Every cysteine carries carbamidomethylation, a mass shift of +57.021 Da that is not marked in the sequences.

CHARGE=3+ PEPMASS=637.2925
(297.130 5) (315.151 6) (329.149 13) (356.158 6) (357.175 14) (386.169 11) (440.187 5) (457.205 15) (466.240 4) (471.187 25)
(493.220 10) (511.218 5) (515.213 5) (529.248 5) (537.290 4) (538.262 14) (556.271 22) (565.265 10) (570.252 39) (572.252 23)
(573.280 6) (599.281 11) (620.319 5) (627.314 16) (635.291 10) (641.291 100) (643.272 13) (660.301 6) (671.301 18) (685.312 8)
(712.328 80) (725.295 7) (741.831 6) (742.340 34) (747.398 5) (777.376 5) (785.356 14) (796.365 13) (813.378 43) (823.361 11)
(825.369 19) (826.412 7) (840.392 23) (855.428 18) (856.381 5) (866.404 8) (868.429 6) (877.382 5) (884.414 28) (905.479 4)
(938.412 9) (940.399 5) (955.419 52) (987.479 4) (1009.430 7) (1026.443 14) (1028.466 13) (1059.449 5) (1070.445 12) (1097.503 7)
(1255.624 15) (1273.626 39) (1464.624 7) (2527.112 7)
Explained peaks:
ion	m/z
y3 +AHE	356.16
y4 +D	471.19
y5 +V	570.25
y6 +A	641.29
y7 +A	712.33
y8 +Q	840.39
y9 +D	955.42
y10 +A	1026.44
y11 +A	1097.50
y15^2	741.83
b4	357.18
b6 +AQ	556.27
b7 +A	627.31
b8 +D	742.34
b9 +A	813.38
b10 +A	884.41
y8-17	823.36
y10-17	1009.43
y15-18	1464.62
b6-18	538.26
b10-18	866.40
b11-17	938.41
internal-DAAA	329.15
internal-AQAD	386.17
Top hit: VDAAAQADAAADQAAVDAHE
Estimated confidence: very high, 99%
Molecular formula: C77H120N24O33
Error: +5.6 ppm
Share of listed intensity explained: 61%
Order taken from the database: V1-A4, A18-E20

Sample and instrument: Origin (species): Phytophthora nicotianae. Sample details: material: zoospore flagella membrane fraction; time: zoospore stage; medium: V8 liquid medium, then 2% water agar for 7 days, zoospores released in water; extract: membrane-enriched (Mem-PER), SDS-PAGE gel band in-gel tryptic digest. Digestion of the proteins employed trypsin. Spectrometer: timsTOF Pro.